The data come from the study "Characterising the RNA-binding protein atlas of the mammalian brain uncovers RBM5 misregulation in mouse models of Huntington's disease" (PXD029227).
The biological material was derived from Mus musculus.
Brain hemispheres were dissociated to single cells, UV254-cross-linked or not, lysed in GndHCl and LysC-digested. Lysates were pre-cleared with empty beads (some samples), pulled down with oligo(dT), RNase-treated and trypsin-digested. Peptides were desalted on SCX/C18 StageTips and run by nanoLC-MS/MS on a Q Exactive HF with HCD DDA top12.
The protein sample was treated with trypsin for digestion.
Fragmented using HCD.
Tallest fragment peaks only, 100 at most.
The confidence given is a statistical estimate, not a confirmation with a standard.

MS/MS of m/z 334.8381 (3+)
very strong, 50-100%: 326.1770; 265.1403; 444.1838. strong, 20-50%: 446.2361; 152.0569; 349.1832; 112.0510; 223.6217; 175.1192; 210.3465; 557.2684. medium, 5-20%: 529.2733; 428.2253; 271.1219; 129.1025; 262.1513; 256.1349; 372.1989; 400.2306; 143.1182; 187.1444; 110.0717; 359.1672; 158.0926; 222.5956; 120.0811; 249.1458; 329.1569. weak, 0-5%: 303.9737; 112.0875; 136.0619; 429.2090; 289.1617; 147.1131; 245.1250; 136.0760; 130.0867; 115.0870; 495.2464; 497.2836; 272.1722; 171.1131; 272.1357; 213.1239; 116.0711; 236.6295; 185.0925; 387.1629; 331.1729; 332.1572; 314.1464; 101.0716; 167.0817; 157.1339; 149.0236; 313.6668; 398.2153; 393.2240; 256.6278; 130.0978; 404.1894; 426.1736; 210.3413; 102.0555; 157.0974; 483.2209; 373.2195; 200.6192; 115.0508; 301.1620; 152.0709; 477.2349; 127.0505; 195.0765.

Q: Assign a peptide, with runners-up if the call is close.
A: GDRDLPSSR
Certainty: near certain, 99%

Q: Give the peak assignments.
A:
175.12 y(1) +R
262.15 y(2) +S
349.18 y(3) +S
446.24 y(4) +P
223.62 y(4) 2+
329.16 b(3) +GDR
444.18 b(4) +D
222.60 b(4) 2+
557.27 b(5) +L
158.09 y(1)-NH3
245.13 y(2)-NH3
331.17 y(3)-H2O
332.16 y(3)-NH3
428.23 y(4)-H2O
429.21 y(4)-NH3
426.17 b(4)-H2O
301.16 a(3)
529.27 a(5)
387.16 DRD internal
112.09 immonium R-NH3

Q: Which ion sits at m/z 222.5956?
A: Assignment for m/z 222.5956: b(4) 2+, i.e. the first 4 residues (GDRD), charge 2+.